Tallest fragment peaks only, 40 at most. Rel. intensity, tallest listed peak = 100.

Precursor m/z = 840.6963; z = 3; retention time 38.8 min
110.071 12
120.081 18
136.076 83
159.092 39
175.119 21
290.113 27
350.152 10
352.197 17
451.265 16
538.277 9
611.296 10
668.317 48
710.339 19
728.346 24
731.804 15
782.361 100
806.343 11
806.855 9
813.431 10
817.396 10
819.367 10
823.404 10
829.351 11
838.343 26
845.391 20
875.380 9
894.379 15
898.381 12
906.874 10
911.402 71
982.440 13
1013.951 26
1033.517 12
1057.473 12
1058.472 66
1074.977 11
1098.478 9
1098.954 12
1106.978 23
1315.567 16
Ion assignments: 110.071 -> Imm-H | 120.081 -> Imm-F | 136.076 -> Imm-Y | 159.092 -> Imm-W | 175.119 -> y_1 | 290.113 -> b_3-H2O | 350.152 -> YW internal | 352.197 -> TLH internal | 451.265 -> y_3 | 538.277 -> WTLH internal | 611.296 -> y_4 | 668.317 -> y_5 | 731.804 -> b_13(2+) | 782.361 -> y_6 | 806.343 -> y_14-CH4SO(2+) | 806.855 -> y_14-CH4SO(2+) isotope | 817.396 -> a_7 | 819.367 -> p-CH4SO(3+) | 838.343 -> y_14(2+) | 845.391 -> b_7 | 894.379 -> y_7-NH3 | 906.874 -> y_15(2+) | 911.402 -> y_7 | 1057.473 -> b_9 | 1058.472 -> y_8 | 1074.977 -> y_18-CH4SO(2+) | 1106.978 -> y_18(2+) | 1315.567 -> b_12
Shortlist:
- GSYWTLHPDSGNM[Oxidation]FENGC[Carbamidomethyl]YLR, almost certain, 99%
PTMs: oxidation on M13 and carbamidomethylation on C18 | Chemical formula: C110H154N30O35S2 | Calculated mass: 2519.0634 Da | Precursor error: +1.4 ppm | Matched intensity: 81% | Cleavages seen: 12 of 20 | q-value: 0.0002 | Precursor neutral mass: 2519.067 Da | Stretches of unproven order: G1-Y3, W4-L6, P8-D9, S10-N12, Y19-L20

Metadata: Tandem mass spectra were obtained on Orbitrap Fusion ETD by means of HCD fragmentation. Material: synthetic peptides.